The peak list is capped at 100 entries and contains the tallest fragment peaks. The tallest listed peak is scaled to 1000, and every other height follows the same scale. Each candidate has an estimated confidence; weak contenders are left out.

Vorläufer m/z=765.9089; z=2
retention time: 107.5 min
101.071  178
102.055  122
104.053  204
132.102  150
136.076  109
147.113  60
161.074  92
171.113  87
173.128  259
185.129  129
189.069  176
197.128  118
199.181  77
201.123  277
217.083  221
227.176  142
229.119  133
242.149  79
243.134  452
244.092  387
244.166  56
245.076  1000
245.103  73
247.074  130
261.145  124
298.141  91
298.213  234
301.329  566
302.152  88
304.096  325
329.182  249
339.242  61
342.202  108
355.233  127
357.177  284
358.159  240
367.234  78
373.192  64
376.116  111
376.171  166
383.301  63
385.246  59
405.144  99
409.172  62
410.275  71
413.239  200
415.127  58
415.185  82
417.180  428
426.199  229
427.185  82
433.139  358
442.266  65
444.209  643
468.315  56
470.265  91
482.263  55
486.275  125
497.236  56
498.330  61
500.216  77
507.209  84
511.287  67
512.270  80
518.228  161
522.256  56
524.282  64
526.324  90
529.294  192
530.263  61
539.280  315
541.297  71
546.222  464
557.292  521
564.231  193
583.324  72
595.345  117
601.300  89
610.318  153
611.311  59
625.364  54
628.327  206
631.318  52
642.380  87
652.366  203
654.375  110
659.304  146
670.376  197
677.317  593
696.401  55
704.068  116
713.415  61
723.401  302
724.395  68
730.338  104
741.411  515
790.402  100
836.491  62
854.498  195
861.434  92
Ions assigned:
y1: 132.102
y2: 261.145
y3: 376.171
y4: 507.209
y5: 564.231
y6: 677.317
y7: 790.402
y8: 861.434
b2: 201.123
b3: 329.182
b4: 444.209
b5: 557.292
b6: 670.376
b7: 741.411
b8: 854.498
y2-H2O: 243.134
y3-H2O: 358.159
y5-H2O: 546.222
y6-H2O: 659.304
b4-H2O: 426.199
b4-NH3: 427.185
b5-H2O: 539.280
b6-H2O: 652.366
b7-H2O: 723.401
b8-H2O: 836.491
a2: 173.128
a6: 642.380
a7: 713.415
internal-GM-CO: 161.074
internal-LG: 171.113
internal-IA: 185.129
internal-GM: 189.069
internal-II-CO: 199.181
internal-DE-CO: 217.083
internal-II: 227.176
internal-DI: 229.119
internal-LQ: 242.149
internal-QD: 244.092
internal-DE: 245.076
internal-MD: 247.074
internal-IIA: 298.213
internal-LGM: 302.152
internal-GMD: 304.096
internal-DII: 342.202
internal-AILG: 355.233
internal-LQD: 357.177
internal-MDE: 376.116
internal-DIIA: 413.239
internal-LGMD: 417.180
internal-GMDE: 433.139
internal-LQDI: 470.265
imm(Q): 101.071
imm(E): 102.055
imm(M): 104.053
Hits:
1) SLQDIIAILGMDEL, 0.99
PTMs: none | Molecular formula: C67H115N15O23S | Calculated mass: 1529.8011 Da | Error: +1.4 ppm | Specificity: one end was not made by the enzyme | Stretches of unproven order: S1-L2

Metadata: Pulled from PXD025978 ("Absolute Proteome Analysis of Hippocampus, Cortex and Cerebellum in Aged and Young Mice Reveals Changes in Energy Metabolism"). The sample originates from Mus musculus. Recorded for this sample: strain: C57BL/10J; extract: SDS lysate, MED FASP LysC and trypsin digest. Cleaved with trypsin. MS/MS on Q Exactive HF, fragmentation by HCD.